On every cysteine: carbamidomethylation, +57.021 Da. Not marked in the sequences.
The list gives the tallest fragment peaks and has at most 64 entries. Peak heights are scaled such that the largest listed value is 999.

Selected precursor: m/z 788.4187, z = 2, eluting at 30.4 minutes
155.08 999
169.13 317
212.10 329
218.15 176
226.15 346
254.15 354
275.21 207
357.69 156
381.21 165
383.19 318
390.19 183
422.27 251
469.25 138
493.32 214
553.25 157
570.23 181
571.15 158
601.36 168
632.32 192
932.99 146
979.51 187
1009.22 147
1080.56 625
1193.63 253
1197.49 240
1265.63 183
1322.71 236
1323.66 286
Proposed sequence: GPVELTEEDIAFKK - secure, 99%
Matched intensity: 55%
Bonds covered: 8 of 13
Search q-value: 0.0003
Neutral mass: 1574.823 Da
Order taken from the database: G1-P2, E7-I10
Annotated peaks:
b(2)	155.08
y(9)	1080.56
b(3)	254.15
a(3)	226.15
b(4)	383.19
y(10)	1193.63
y(3)	422.27
y(11)	1322.71
y(4)	493.32
y(2)	275.21
y(8)	979.51

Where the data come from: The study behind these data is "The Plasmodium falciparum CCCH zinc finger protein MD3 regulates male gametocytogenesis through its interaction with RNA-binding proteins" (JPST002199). The study asks how the CCCH zinc finger protein MD3 controls male gametocyte development in Plasmodium falciparum. Proximity labelling (BioID) of MD3 in gametocytes, followed by mass spectrometry of the biotinylated proteins, was used to map its interaction network. Recorded for this sample: organism: Plasmodium falciparum. The digesting enzyme was trypsin. Tandem mass spectra were obtained by HCD.